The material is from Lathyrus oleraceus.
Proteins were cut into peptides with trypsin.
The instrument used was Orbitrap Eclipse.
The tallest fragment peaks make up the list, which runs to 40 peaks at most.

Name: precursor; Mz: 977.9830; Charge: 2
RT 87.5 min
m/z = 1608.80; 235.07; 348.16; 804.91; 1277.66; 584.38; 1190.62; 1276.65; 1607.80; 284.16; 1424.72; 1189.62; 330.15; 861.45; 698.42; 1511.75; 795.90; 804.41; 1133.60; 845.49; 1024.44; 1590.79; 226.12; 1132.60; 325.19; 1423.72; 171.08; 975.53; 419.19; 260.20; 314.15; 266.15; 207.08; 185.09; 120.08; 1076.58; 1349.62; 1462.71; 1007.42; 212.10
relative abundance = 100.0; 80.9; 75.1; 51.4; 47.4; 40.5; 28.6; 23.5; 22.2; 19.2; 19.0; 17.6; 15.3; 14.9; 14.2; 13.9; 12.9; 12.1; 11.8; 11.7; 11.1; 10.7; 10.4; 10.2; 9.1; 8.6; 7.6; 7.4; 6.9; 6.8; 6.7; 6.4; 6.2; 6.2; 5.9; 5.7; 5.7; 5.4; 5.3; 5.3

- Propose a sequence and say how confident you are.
  M[Oxidation]SLPSFSGGTEFNPNLLK (0.99)

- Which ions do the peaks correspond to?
  120.08 -> imm(F) | 171.08 -> b2-CH4SO+ | 185.09 -> int PS | 207.08 -> a2+ | 212.10 -> int NP | 235.07 -> b2+ | 260.20 -> y2+ | 284.16 -> b3-CH4SO+ | 325.19 -> int PNL | 330.15 -> b3-H2O+ | 348.16 -> b3+ | 419.19 -> int PSFS | 584.38 -> y5+ | 698.42 -> y6+ | 804.41 -> y15++ | 845.49 -> y7+ | 1132.60 -> y10+ | 1133.60 -> y10+ 13C | 1189.62 -> y11+ | 1276.65 -> y12+ | 1423.72 -> y13+ | 1590.79 -> y15-NH3+ | 1607.80 -> y15+

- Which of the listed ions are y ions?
  y2, y5, y6, y7, y10, y11, y12, y13 and y15.

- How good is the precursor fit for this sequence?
  Calculated m/z 977.9826 implies an error of +0.4 ppm.

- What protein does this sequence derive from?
  Protein NEOXANTHIN-DEFICIENT 1 (KIW84_010045, A0A9D5BB09, Pisum sativum), residues 219 to 236.